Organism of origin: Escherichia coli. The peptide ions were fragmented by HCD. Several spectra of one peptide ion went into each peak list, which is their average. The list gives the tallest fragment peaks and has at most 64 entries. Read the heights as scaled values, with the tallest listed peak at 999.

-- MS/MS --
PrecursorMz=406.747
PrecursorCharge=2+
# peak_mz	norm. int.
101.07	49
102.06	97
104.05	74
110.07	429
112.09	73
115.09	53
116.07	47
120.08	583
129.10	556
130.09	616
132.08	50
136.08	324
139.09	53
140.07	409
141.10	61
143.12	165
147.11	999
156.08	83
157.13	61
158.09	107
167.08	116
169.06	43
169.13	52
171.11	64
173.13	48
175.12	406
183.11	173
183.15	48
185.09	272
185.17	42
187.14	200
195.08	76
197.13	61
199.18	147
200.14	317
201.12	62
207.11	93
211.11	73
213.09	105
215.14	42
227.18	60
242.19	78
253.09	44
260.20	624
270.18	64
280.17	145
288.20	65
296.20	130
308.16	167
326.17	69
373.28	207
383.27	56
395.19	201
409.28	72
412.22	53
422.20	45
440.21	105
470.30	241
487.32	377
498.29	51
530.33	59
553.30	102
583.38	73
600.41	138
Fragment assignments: 147.11 = y1+; 260.20 = y2+; 130.09 = y1-NH3+; 129.10 = y1-H2O+; 487.32 = y4+; 185.09 = a2+; 470.30 = y4-NH3+; 373.28 = y3+; 308.16 = b3-H2O+; 600.41 = y5+; 213.09 = b2+; 440.21 = b4+; 553.30 = b5+; 242.19 = y2-H2O+; 195.08 = b2-H2O+; 583.38 = y5-NH3+; 326.17 = b3+; 412.22 = a4+; 422.20 = b4-H2O+
Candidates, best first:
  E[-18.0106]TLNLLK - 99%
Calculated monoisotopic mass: 811.4804 Da | Matched intensity: 46% | Protein: Uncharacterized protein YfgD (yfgD, P76569) | Organism: Escherichia coli